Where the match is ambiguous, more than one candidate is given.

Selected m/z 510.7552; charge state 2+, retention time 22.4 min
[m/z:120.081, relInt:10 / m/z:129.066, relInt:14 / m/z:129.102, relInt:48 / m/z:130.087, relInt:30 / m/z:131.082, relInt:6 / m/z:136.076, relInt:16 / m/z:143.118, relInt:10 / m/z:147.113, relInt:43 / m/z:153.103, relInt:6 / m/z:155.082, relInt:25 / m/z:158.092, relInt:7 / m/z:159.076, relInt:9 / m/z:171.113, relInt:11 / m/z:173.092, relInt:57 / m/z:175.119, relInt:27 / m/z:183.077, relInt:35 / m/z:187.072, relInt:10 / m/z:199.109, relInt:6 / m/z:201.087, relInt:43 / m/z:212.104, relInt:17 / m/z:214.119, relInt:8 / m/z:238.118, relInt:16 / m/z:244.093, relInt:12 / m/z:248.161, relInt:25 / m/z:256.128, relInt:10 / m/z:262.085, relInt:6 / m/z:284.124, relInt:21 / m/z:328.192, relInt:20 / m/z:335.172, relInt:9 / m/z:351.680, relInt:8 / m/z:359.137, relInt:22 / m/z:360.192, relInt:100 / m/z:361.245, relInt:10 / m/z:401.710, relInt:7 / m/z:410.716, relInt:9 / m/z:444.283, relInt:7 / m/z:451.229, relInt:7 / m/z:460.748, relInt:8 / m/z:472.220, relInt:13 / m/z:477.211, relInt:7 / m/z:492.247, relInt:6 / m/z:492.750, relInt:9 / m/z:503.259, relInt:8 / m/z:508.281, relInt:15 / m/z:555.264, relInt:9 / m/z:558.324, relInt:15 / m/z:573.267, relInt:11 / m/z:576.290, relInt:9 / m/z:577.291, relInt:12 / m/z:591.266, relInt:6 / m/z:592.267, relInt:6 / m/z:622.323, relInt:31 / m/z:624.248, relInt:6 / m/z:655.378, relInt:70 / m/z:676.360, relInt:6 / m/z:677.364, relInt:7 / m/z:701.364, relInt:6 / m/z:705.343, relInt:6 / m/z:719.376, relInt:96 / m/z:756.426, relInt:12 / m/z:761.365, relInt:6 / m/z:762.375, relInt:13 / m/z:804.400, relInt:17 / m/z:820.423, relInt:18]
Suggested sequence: EATPNM[+15.9949]LTK (confident, 99%)
Monoisotopic mass: 1019.4957 Da | Precursor mass error: +0.1 ppm | Matched intensity: 70% | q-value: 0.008 | Observed mass: 1019.496 Da | Order not shown by the fragments: E1-A2
Explained peaks:
y1-H2O 129.102
y1-NH3 130.087
y1 147.113
internal TP-CO 171.113
a2 173.092
b2-H2O 183.077
internal TP 199.109
b2 201.087
internal PN 212.104
y2 248.161
internal NM[+15.9949] 262.085
b3-H2O 284.124
y6-CH4SO(2+) 328.192
y6-NH3(2+) 351.680
internal PNM[+15.9949] 359.137
y6(2+) 360.192
y3 361.245
y7-H2O(2+) 401.710
y7(2+) 410.716
y4-CH4SO 444.283
internal PNM[+15.9949]L 472.220
y4 508.281
y5-CH4SO 558.324
internal PNM[+15.9949]LT 573.267
y5 622.323
y6-CH4SO 655.378
y6-H2O 701.364
y6 719.376
y7-CH4SO 756.426
y7 820.423

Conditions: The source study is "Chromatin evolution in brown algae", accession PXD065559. Sample details: organism: Undaria pinnatifida; medium: Provasoli enriched seawater; extract: acid-extracted histones, in-gel trypsin digest; method: Orbitrap Astral, data-dependent acquisition. Protein digestion was performed with trypsin. Ions fragmented via HCD.